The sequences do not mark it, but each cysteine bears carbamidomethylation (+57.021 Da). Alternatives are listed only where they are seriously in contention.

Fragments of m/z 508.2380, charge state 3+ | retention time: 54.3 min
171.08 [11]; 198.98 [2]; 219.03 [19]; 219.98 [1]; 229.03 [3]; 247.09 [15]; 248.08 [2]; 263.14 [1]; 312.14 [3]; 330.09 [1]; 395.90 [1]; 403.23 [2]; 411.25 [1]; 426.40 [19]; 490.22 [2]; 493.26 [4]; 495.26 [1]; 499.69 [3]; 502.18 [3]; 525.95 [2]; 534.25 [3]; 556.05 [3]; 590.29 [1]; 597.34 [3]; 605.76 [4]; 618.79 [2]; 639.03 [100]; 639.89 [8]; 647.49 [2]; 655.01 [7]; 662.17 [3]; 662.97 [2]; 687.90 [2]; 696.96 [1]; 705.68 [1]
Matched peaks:
639.03  y_10++
426.40  y_10+++
247.09  b_2 +DM
229.03  b_2-H2O
219.03  a_2
Candidate: DMPELEAYVHYR (0.90)
Precursor mass error: -0.0 ppm; Explained intensity: 65%; Bonds covered: 1 of 11; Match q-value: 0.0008; Neutral mass: 1521.692 Da

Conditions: The sample is from Cutibacterium granulosum DSM 20700. The digestion used trypsin. MS/MS on Orbitrap Fusion Lumos, fragmentation by CID. Fragments were measured at unit resolution, so match them within 0.5 m/z.